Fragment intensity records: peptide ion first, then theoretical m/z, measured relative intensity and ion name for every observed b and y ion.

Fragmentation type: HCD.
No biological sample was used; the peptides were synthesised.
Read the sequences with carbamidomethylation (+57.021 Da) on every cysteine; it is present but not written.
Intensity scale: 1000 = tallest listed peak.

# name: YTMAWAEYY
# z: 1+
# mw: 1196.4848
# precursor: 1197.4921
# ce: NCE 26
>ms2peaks
• 182.081 79 (y1)
• 265.118 121 (b2)
• 345.145 176 (y2)
• 396.159 216 (b3)
• 467.196 779 (b4)
• 474.187 93 (y3)
• 545.224 80 (y4)
• 653.275 640 (b5)
• 724.312 875 (b6)
• 731.304 298 (y5)
• 802.341 84 (y6)
• 853.355 1000 (b7)
• 933.381 41 (y7)
• 1016.418 561 (b8)

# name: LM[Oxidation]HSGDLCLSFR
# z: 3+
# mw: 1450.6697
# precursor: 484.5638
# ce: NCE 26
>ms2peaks
• 175.119 68 (y1)
• 205.113 14 (y3^2+)
• 261.127 8 (b2)
• 261.655 72 (y4^2+)
• 322.187 123 (y2)
• 329.137 170 (b6^2+)
• 341.671 157 (y5^2+)
• 385.679 99 (b7^2+)
• 398.186 25 (b3)
• 398.213 30 (y6^2+)
• 409.219 870 (y3)
• 465.694 116 (b8^2+)
• 485.218 23 (b4)
• 522.303 1000 (y4)
• 542.239 15 (b5)
• 565.752 13 (b10^2+)
• 596.282 25 (y10^2+)
• 657.266 390 (b6)
• 669.800 17 (y11^2+)
• 682.334 469 (y5)
• 770.350 331 (b7)
• 795.418 23 (y6)
• 930.381 142 (b8)
• 1054.499 6 (y9)

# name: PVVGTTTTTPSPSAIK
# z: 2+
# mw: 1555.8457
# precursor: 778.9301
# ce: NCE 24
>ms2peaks
• 147.113 146 (y1)
• 197.128 1000 (b2)
• 260.197 99 (y2)
• 296.197 647 (b3)
• 331.234 32 (y3)
• 353.218 210 (b4)
• 418.266 14 (y4)
• 454.266 262 (b5)
• 515.319 188 (y5)
• 552.301 11 (y11^2+)
• 555.314 167 (b6)
• 602.351 37 (y6)
• 631.335 35 (y13^2+)
• 656.361 144 (b7)
• 680.870 562 (y14^2+)
• 699.404 903 (y7)
• 730.404 63 (y15^2+)
• 757.409 169 (b8)
• 800.451 454 (y8)
• 858.457 181 (b9)
• 901.499 446 (y9)
• 1002.547 489 (y10)
• 1042.542 83 (b11)
• 1103.594 480 (y11)
• 1204.642 223 (y12)
• 1226.626 22 (b13)
• 1261.663 791 (y13)
• 1297.663 52 (b14)
• 1360.732 582 (y14)
• 1410.747 61 (b15)
• 1459.800 26 (y15)

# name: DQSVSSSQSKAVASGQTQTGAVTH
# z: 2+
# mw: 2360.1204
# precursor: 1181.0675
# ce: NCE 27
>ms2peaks
• 156.077 608 (y1)
• 244.093 156 (b2)
• 257.124 1000 (y2)
• 331.125 106 (b3)
• 356.193 344 (y3)
• 427.230 107 (y4)
• 430.193 53 (b4)
• 484.251 272 (y5)
• 517.225 84 (b5)
• 585.299 371 (y6)
• 713.358 104 (y7)
• 814.405 259 (y8)
• 819.348 91 (b8)
• 879.442 91 (y18^2+)
• 906.380 105 (b9)
• 922.958 175 (y19^2+)
• 966.474 489 (y20^2+)
• 967.956 57 (b20^2+)
• 999.485 292 (y10)
• 1003.475 140 (b21^2+)
• 1016.009 214 (y21^2+)
• 1034.475 116 (b10)
• 1053.009 88 (b22^2+)
• 1059.525 359 (y22^2+)
• 1086.517 605 (y11)
• 1103.533 148 (b23^2+)
• 1105.512 427 (b11)
• 1123.554 745 (y23^2+)
• 1157.555 740 (y12)
• 1204.580 564 (b12)
• 1256.623 201 (y13)
• 1275.618 271 (b13)
• 1327.660 264 (y14)
• 1362.650 89 (b14)

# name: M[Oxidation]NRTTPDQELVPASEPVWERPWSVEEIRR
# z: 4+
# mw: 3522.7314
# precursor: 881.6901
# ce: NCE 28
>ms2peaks
• 175.119 101 (y1)
• 287.177 15 (y4^2+)
• 416.685 10 (b7^2+)
• 444.304 13 (y3)
• 480.714 94 (b8^2+)
• 519.234 10 (b4)
• 545.235 740 (b9^2+)
• 601.777 449 (b10^2+)
• 613.660 41 (y14^3+)
• 620.282 131 (b5)
• 651.311 122 (b11^2+)
• 664.365 20 (y10^2+)
• 685.685 9 (y16^3+)
• 741.715 667 (y18^3+)
• 774.738 57 (y19^3+)
• 817.397 11 (b21^3+)
• 821.926 10 (y12^2+)
• 832.362 48 (b7)
• 919.987 127 (y14^2+)
• 960.420 30 (b8)
• 984.508 23 (y15^2+)
• 1028.024 44 (y16^2+)
• 1063.542 43 (y17^2+)
• 1089.463 144 (b9)
• 1112.069 1000 (y18^2+)
• 1161.603 67 (y19^2+)
• 1202.547 127 (b10)
• 1218.145 16 (y20^2+)
• 1301.615 203 (b11)

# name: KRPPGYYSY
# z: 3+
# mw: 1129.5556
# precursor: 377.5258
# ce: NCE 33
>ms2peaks
• 182.081 1000 (y1)
• 268.669 57 (b5^2+)
• 269.113 65 (y2)
• 285.203 75 (b2)
• 350.200 117 (b6^2+)
• 536.330 179 (b5)
• 699.394 415 (b6)
• 862.457 75 (b7)

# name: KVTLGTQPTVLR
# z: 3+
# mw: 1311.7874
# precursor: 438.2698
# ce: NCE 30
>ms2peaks
• 175.119 84 (y1)
• 228.171 26 (b2)
• 250.166 7 (b5^2+)
• 288.203 81 (y2)
• 293.190 214 (y5^2+)
• 329.218 49 (b3)
• 364.719 3 (b7^2+)
• 387.271 106 (y3)
• 413.245 2 (b8^2+)
• 442.302 61 (b4)
• 488.319 207 (y4)
• 499.324 110 (b5)
• 585.372 1000 (y5)
• 600.372 80 (b6)
• 713.430 16 (y6)
• 728.430 35 (b7)
• 871.500 3 (y8)

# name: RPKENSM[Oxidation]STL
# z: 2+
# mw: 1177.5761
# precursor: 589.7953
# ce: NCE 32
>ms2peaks
• 132.102 254 (y1)
• 233.150 1000 (y2)
• 254.161 774 (b2)
• 382.256 240 (b3)
• 473.724 350 (b8^2+)
• 511.299 358 (b4)
• 524.248 557 (b9^2+)
• 625.342 512 (b5)
• 712.374 311 (b6)
• 859.409 831 (b7)
• 946.441 286 (b8)